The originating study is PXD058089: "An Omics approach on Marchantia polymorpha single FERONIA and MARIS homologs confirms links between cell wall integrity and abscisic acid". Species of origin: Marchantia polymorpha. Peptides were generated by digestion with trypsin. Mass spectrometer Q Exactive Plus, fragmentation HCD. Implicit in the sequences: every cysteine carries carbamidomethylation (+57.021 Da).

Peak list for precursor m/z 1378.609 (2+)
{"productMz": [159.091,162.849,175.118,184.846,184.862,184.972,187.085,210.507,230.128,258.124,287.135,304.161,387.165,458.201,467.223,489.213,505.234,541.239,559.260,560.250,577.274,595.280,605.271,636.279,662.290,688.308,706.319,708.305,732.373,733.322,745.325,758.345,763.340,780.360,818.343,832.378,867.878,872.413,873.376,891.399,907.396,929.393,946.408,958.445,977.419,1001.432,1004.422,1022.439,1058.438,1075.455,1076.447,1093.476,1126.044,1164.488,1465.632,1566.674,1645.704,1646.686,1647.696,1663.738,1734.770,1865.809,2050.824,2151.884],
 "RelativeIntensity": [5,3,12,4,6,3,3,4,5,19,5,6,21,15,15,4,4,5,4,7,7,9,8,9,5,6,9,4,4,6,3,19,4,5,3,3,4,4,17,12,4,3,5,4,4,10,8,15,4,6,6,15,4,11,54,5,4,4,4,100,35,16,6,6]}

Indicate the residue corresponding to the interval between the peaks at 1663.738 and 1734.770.
The gap equals 71.032 and corresponds to alanine (A), which has a residue mass of 71.037.

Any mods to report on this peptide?
No, none to report.

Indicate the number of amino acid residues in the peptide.
23 amino acid residues.

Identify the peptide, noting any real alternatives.
AWEAFTGQMAPTPGFYQDYQYER (99%)

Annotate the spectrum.
* 159.091 = W immonium
* 175.118 = y1
* 230.128 = a2
* 258.124 = b2
* 287.135 = y2-NH3
* 304.161 = y2
* 387.165 = b3
* 458.201 = b4
* 467.223 = y3
* 577.274 = y4-H2O
* 595.280 = y4
* 605.271 = b5
* 688.308 = b6-H2O
* 706.319 = b6
* 733.322 = y11 2+
* 745.325 = b7-H2O
* 758.345 = y5
* 763.340 = b7
* 832.378 = y13 2+
* 873.376 = y6
* 891.399 = b8
* 1001.432 = y7
* 1004.422 = b9-H2O
* 1022.439 = b9
* 1075.455 = b10-H2O
* 1076.447 = b10-NH3
* 1093.476 = b10
* 1164.488 = y8
* 1465.632 = y11
* 1566.674 = y12
* 1663.738 = y13
* 1734.770 = y14
* 1865.809 = y15

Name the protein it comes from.
glucan 1,3-beta-glucosidase (MARPO_0075s0023, A0A2R6WM16), residues 139 to 161.

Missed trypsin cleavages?
No missed sites.

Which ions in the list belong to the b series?
b2, b3, b4, b5, b6, b7, b8, b9 and b10.

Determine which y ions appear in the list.
y1, y2, y3, y4, y5, y6, y7, y8, y11, y12, y13, y14 and y15.